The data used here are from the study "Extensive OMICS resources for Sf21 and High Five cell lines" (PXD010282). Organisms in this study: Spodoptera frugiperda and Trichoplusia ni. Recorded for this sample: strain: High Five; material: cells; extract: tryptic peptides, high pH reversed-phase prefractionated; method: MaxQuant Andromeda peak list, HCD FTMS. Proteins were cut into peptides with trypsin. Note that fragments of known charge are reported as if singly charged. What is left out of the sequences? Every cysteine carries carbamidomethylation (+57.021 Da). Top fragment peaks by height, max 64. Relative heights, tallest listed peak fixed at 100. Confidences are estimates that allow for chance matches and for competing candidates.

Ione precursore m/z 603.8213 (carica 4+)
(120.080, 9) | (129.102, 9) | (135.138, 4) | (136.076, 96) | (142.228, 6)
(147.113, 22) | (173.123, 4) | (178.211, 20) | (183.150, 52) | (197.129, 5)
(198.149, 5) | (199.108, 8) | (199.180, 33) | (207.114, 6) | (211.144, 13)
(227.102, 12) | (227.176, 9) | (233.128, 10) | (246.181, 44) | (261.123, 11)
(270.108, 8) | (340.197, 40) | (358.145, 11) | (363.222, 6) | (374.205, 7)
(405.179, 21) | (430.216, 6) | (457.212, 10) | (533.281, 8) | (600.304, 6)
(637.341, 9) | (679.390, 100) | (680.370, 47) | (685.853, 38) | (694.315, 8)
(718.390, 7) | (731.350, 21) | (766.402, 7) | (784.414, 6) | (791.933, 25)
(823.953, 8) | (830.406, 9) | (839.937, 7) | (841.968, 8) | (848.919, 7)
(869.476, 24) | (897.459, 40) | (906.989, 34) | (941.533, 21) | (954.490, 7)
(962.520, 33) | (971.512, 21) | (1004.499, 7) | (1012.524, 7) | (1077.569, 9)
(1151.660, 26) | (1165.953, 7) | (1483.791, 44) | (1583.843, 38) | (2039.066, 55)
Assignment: YPLPEMVVIHRDPVYLEDVK
Estimated probability: 99%
Elemental formula: C112H174N26O31S
Calculated mass: 2411.2559 Da
Share of listed intensity explained: 56%
Cleavages seen: 12 of 19
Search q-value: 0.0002
From protein: Isoleucine--tRNA ligase, cytoplasmic (LOC113503469, A0A7E5WKN8)
Protein positions: 839-858
Protein's organism: Trichoplusia ni
Neutral mass: 2411.256 Da
Order taken from the database: Y1-P2, H10-D12, P13-V14, Y15-D18
Peaks accounted for:
- imm. Y, 136.08
- y17, 2039.07
- internal-PL-28, 183.15
- y17^3, 680.37
- y12, 1483.79
- y2, 246.18
- y11^2, 685.85
- y15^2, 906.99
- y8, 962.52
- y13^2, 791.93
- y1, 147.11
- y16^2, 971.51
- b6, 731.35
- internal-PL, 211.14
- internal-PE, 227.10
- b2, 261.12
- internal-PEM, 358.15
- internal-PEMV, 457.21
- a2, 233.13
- y1-18, 129.10
- b7, 830.41
- b14^2, 823.95
- internal-PE-28, 199.11
- y6, 766.40
- b3, 374.21
- b5, 600.30
- internal-PV, 197.13